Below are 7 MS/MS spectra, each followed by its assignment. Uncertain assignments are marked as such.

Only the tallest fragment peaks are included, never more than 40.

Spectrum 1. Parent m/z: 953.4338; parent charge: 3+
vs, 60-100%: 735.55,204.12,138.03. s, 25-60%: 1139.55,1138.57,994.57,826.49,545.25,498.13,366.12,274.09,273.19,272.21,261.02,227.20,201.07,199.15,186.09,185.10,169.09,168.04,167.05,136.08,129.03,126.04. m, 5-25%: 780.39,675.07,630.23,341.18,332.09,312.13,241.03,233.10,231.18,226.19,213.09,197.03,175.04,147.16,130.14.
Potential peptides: no peptide assigned

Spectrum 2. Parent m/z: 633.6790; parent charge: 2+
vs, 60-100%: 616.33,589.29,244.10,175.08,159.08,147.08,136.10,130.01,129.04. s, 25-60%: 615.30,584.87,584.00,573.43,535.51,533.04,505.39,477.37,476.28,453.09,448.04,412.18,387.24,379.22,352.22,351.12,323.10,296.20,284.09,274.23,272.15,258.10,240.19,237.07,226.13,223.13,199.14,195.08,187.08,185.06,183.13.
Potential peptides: not identified

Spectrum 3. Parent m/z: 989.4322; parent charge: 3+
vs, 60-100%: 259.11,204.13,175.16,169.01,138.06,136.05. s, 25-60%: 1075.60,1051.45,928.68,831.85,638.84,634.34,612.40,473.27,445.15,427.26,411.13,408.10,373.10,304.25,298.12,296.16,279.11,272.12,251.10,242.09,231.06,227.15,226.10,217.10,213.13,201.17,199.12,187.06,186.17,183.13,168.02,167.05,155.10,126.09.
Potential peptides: no peptide assigned

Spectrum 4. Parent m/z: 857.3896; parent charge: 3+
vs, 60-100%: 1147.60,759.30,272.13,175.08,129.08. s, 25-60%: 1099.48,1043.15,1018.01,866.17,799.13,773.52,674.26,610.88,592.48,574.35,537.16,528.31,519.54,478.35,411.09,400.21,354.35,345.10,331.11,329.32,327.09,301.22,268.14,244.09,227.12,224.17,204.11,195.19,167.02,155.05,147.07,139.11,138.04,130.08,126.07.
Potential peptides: no reliable match

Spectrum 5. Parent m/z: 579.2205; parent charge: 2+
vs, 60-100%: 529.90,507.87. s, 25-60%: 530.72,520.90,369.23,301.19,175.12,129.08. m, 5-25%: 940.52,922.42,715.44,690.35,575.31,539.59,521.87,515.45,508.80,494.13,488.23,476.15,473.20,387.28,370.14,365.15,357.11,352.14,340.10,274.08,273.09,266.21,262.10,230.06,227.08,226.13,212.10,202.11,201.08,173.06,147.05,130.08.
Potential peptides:
#1 HYS[Phospho]PVECDK	99%
Molecular formula: C46H69N12O19PS
Cleavages seen: 6 of 8
Protein match: Disks large homolog 2 (Dlg2, Q91XM9)
Protein positions: 363-371
Fragment matches: precursor-H3PO4++ at 529.90, b2 at 301.19, y1-H2O at 129.08, a2 at 273.09, y1 at 147.05, y4 at 494.13, y3 at 365.15, y2 at 262.10, y6 at 690.35, y4-H2O at 476.15, y8-H3PO4 at 922.42

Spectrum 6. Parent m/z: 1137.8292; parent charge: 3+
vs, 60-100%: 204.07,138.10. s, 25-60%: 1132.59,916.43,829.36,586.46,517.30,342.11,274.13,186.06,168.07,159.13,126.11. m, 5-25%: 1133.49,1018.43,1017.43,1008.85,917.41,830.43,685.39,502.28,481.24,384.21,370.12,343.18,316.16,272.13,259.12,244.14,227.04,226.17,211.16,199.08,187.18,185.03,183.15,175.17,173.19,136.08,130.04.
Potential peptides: no reliable match

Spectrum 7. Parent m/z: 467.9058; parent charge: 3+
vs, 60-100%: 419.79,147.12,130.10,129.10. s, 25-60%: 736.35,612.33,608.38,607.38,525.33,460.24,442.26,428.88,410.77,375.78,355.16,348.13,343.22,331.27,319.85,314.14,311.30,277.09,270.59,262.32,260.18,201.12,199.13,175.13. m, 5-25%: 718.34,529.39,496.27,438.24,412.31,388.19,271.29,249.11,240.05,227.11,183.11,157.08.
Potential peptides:
#1 KKS[Phospho]ELEFEALK	99%
Molecular formula: C60H101N14O22P
Cleavages seen: 7 of 10
Protein match: WD repeat-containing protein 44 (Wdr44, Q6NVE8)
Protein positions: 262-272
Fragment matches: y1-H2O or b2++ at 129.10, y1 at 147.12, y5 at 607.38, y3 at 331.27, y4 at 460.24, y2 at 260.18, b4++ at 277.09, y6 at 736.35, y5 M+1 at 608.38, y4-H2O at 442.26, y6-H2O at 718.34

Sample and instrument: The sample was prepared from Mus musculus. The mass spectrometer used for acquisition was Orbitrap Fusion Lumos. Fragment m/z values are accurate only to about 0.5.